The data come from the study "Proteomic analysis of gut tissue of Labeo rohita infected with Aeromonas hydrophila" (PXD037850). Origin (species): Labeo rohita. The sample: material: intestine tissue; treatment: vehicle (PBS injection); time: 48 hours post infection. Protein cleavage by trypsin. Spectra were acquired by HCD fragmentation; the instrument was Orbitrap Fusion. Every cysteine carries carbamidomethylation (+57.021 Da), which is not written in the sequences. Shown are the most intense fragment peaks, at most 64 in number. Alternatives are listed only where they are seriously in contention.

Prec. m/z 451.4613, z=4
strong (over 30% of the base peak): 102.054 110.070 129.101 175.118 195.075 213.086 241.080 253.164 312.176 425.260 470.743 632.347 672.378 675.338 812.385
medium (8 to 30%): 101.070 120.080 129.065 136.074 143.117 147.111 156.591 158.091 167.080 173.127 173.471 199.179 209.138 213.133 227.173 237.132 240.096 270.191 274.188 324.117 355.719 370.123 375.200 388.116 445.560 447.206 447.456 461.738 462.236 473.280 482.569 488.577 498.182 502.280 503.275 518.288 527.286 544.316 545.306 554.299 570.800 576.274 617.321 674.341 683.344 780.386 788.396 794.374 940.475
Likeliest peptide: QEEEM[Oxidation]SLKEEELHR (confidence 99%)
Chemical formula: C73H119N21O30S | Monoisotopic mass: 1801.8152 Da | Precursor error: +0.5 ppm | Matched intensity: 39% | Cleavages seen: 9 of 13 | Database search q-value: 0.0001 | Organism: Labeo rohita | Stretches of unproven order: Q1-M5
Peak identities: 101.070 a_1, 102.054 Imm-E, 110.070 Imm-H, 156.591 y_2++, 158.091 y_1-NH3, 175.118 y_1, 213.133 y_3++, 240.096 b_2-H2O, 241.080 b_2-NH3, 312.176 y_2, 370.123 b_3-NH3, 425.260 y_3, 447.206 parent-NH3++++, 447.456 parent-NH3++++ isotope, 461.738 y_7-H2O++, 470.743 y_7++, 498.182 b_4-H2O, 527.286 y_8++, 554.299 y_4, 570.800 y_9++, 683.344 y_5, 794.374 y_6-H2O, 812.385 y_6, 940.475 y_7